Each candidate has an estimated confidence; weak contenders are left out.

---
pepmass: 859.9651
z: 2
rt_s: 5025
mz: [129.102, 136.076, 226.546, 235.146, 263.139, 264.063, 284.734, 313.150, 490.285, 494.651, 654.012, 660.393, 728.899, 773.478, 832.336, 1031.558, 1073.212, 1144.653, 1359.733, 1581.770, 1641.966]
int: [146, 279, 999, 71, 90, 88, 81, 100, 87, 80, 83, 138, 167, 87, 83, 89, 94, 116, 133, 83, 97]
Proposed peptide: VYPSQLEELGITLKE (99%)
Modified residues: none
Formula: C78H127N17O26
Calculated monoisotopic mass: 1717.9138 Da
Error: +1.1 ppm
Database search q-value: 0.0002
Protein match: Aspartate--tRNA ligase (aspS, A0A1M7SV08)
Order not shown by the fragments: V1-Y2, S4-Q5, G10-I11, T12-E15
Interpreted peaks: 136.076 [Imm-Y]; 235.146 [a2]; 263.139 [b2]; 313.150 [PSQ internal]; 490.285 [y4]; 660.393 [y6]; 728.899 [y13++]; 773.478 [y7]; 1031.558 [y9]; 1144.653 [y10]; 1359.733 [y12]

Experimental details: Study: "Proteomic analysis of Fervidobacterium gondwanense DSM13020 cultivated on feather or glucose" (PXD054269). The analysed material came from Fervidobacterium gondwanense DSM 13020. Sample details: strain: DSM 13020; genome: CP126501. The digesting enzyme was trypsin. MS/MS acquired on Orbitrap Exploris 480.